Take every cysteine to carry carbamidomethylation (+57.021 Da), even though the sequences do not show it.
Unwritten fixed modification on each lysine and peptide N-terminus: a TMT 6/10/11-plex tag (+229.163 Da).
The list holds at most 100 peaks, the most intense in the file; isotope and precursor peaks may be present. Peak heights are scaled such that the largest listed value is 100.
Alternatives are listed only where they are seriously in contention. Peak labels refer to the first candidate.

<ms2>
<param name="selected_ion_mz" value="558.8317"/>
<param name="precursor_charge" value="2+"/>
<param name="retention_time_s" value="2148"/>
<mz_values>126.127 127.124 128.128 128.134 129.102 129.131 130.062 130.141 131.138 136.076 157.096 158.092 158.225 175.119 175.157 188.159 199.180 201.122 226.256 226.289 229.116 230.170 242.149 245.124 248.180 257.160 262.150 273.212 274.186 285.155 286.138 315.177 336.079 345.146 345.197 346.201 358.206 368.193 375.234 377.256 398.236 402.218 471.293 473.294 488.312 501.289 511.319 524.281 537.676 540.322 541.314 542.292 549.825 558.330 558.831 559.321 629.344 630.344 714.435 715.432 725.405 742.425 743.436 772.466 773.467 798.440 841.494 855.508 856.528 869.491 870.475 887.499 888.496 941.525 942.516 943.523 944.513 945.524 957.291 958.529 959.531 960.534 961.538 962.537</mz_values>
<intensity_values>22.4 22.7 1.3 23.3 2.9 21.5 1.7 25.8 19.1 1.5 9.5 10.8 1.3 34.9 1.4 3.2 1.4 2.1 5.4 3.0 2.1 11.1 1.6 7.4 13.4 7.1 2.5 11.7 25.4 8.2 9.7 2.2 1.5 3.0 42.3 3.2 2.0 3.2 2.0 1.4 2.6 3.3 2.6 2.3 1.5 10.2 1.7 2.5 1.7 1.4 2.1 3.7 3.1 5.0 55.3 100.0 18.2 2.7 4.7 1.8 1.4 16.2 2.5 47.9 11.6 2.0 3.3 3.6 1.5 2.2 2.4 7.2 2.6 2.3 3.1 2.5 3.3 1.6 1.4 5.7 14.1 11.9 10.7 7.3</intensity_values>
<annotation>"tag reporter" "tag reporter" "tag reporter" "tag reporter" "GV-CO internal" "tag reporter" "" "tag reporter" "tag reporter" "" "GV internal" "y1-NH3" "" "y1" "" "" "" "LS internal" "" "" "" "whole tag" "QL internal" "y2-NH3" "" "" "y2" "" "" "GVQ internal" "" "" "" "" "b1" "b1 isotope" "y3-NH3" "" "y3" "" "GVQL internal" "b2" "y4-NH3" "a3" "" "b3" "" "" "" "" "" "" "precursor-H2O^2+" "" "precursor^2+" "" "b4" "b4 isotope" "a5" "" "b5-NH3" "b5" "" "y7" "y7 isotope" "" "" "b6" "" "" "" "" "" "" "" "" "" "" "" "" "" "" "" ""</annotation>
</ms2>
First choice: N[Deamidated]GVQLLSR 99%
Modified residues: deamidation on N1 | Formula: C45[13C]4H86N13[15N]O15 | Source protein: RNA polymerase-associated protein CTR9 homolog (CTR9, Q6PD62) | Measured neutral mass: 1115.649 Da | Stretches of unproven order: none

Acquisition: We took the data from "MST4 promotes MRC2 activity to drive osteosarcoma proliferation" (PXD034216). The sample was obtained from Homo sapiens. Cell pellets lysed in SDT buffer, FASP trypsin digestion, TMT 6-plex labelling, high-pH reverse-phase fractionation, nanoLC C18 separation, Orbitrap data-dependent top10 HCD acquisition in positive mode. Sample conditions: strain: SaOS-2; material: osteosarcoma cells; tmt mix: MST4 overexpression and empty vector control, three replicates each. Cleavage enzyme: trypsin. Acquisition details: instrument Orbitrap Fusion, fragmentation HCD.